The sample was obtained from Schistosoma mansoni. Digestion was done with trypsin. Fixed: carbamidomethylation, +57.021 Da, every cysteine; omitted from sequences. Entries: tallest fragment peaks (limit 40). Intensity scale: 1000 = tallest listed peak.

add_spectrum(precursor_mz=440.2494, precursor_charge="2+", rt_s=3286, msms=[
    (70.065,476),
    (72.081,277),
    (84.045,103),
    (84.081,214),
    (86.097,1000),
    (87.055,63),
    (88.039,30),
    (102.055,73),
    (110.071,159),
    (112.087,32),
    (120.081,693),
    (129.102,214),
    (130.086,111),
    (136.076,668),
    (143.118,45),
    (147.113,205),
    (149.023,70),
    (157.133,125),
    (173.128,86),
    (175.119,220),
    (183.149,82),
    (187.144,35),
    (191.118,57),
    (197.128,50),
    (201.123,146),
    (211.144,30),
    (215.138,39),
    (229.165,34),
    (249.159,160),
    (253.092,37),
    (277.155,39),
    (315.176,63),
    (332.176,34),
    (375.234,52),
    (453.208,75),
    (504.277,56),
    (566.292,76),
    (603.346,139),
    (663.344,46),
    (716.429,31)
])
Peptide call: YLVESIR 99%
Mods: none
Elemental formula: C40H66N10O12
Mass error: -2.2 ppm
Matched intensity: 50%
Backbone bonds with an ion: 5 of 6
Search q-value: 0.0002
Observed mass: 878.484 Da
Order not fixed by the main ion series: S5-I6
Peak identities: 175.119 -> y1 +R, 375.234 -> y3 +SI, 504.277 -> y4 +E, 603.346 -> y5 +V, 716.429 -> y6 +L, 277.155 -> b2 +YL, 249.159 -> a2, 173.128 -> internal-SI-28, 201.123 -> internal-SI, 72.081 -> imm(V), 84.045 -> imm(E-18), 86.097 -> imm(L/I), 102.055 -> imm(E), 112.087 -> imm(R-17), 136.076 -> imm(Y)